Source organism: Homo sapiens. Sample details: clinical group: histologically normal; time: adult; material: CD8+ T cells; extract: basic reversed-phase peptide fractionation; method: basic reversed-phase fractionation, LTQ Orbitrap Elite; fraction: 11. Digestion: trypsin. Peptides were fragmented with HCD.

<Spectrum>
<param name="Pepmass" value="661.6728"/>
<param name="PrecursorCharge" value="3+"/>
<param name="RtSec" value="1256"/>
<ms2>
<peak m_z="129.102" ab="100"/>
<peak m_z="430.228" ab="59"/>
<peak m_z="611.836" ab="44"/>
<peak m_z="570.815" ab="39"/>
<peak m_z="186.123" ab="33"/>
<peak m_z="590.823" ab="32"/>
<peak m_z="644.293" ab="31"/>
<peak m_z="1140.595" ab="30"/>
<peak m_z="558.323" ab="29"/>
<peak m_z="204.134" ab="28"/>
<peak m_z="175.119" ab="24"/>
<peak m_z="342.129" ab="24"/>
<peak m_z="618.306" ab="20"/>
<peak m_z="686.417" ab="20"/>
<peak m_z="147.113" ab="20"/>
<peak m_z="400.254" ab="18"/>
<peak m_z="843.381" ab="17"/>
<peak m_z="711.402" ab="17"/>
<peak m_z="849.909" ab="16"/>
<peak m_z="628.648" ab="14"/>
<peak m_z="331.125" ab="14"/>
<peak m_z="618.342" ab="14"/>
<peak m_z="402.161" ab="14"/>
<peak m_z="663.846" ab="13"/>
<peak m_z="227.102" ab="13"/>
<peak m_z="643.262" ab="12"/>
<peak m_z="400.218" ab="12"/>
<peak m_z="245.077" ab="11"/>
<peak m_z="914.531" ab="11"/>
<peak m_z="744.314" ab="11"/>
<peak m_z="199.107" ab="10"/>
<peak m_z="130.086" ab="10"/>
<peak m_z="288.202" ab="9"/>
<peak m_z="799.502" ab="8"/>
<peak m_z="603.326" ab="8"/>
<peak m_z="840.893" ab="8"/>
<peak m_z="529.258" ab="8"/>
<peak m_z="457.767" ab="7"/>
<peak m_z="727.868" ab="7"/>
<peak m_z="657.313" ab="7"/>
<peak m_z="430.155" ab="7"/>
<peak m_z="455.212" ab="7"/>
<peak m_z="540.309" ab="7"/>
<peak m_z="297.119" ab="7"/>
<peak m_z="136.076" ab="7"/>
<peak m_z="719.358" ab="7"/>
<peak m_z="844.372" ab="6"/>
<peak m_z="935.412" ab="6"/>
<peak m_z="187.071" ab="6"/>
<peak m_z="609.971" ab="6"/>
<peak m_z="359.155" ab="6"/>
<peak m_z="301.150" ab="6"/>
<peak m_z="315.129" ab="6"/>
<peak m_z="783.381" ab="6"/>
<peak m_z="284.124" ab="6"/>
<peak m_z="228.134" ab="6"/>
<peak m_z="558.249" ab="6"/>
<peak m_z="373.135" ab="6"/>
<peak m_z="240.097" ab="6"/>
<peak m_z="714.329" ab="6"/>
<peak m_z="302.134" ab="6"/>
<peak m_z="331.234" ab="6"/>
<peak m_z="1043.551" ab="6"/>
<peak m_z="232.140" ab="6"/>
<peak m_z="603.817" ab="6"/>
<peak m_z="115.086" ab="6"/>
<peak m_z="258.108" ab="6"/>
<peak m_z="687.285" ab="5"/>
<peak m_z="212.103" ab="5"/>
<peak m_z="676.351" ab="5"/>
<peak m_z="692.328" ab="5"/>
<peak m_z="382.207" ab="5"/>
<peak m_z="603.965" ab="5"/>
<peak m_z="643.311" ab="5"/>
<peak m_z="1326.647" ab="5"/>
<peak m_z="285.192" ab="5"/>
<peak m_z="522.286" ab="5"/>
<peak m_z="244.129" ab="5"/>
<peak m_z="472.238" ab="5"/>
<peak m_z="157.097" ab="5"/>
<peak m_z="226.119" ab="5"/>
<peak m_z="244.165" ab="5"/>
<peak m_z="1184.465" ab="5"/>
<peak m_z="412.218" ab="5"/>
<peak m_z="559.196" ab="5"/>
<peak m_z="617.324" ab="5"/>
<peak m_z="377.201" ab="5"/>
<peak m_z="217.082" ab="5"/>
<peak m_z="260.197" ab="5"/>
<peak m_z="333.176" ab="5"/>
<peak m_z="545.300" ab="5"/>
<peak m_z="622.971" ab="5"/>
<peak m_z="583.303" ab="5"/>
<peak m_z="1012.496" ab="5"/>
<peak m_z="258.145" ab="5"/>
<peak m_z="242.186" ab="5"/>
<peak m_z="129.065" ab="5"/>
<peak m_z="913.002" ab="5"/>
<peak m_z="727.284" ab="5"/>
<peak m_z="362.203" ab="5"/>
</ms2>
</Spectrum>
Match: VGKN(deam)EQGEPEDLKKPEGK
ID confidence: 0.98
Mods: deamidation on N4 | Calculated monoisotopic mass: 1981.9956 Da | Precursor error: +0.5 ppm | Intensity explained: 59% | Cleavages seen: 16 of 17 | Protein's organism: Homo sapiens | Measured neutral mass: 1981.997 Da | Residues the ladder does not order: G7-E8
Ions assigned:
129.102,a2
430.228,y4
570.815,y10^2
186.123,y2-H2O
558.323,y5
204.134,y2
342.129,internal PED
686.417,y6
147.113,y1
400.254,y7^2
843.381,b8
711.402,internal PEDLKK
849.909,y15^2
628.648,y17^3
663.846,y12^2
227.102,internal EP
400.218,b4
245.077,internal N(deam)E
914.531,y8
199.107,internal EP-CO
130.086,y1-NH3
799.502,y7
529.258,b5
457.767,y8^2
727.868,y13^2
657.313,b6
430.155,internal N(deam)EQG
455.212,internal PEDL
540.309,y5-H2O
297.119,internal EQG-H2O
719.358,y13-NH3^2
187.071,internal GE
301.150,internal GKN(deam)
315.129,internal EQG
284.124,internal GEP
373.135,internal N(deam)EQ
240.097,internal EQ-H2O
258.108,internal EQ
382.207,b4-H2O
285.192,b3
522.286,y9^2
244.129,internal KN(deam)
157.097,b2
412.218,y4-H2O
217.082,internal N(deam)E-CO
333.176,y3
583.303,internal PEDLK
242.186,internal LK